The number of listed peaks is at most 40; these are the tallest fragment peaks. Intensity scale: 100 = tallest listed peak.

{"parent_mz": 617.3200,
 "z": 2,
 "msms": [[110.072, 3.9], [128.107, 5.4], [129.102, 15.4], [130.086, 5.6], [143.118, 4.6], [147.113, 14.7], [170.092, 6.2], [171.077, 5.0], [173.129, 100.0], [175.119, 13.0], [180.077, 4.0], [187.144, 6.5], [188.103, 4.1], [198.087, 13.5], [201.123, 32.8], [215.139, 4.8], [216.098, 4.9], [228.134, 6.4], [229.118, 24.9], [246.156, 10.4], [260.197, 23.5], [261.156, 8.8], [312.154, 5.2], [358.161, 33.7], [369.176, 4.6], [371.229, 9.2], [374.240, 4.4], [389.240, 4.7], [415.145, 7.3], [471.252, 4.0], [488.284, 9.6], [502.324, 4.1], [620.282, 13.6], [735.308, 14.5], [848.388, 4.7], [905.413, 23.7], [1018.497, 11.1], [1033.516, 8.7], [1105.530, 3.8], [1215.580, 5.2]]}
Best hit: SIDDTTINLNK
Reliability: 0.99
Formula: C51H88N14O21
Mass error: +0.5 ppm
Intensity explained: 42%
Backbone bonds with an ion: 5 of 10
Identified fragments:
y1-H2O	129.102
y1-NH3	130.086
y1	147.113
a2	173.129
b2	201.123
y2	261.156
y3	374.240
y4-NH3	471.252
y4	488.284
y9	1033.516

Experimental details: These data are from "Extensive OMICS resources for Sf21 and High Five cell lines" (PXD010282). The study covers Spodoptera frugiperda and Trichoplusia ni. The digesting enzyme was trypsin. Peaks come from MaxQuant's processed lists, in which most multiply charged fragments are given as 1+.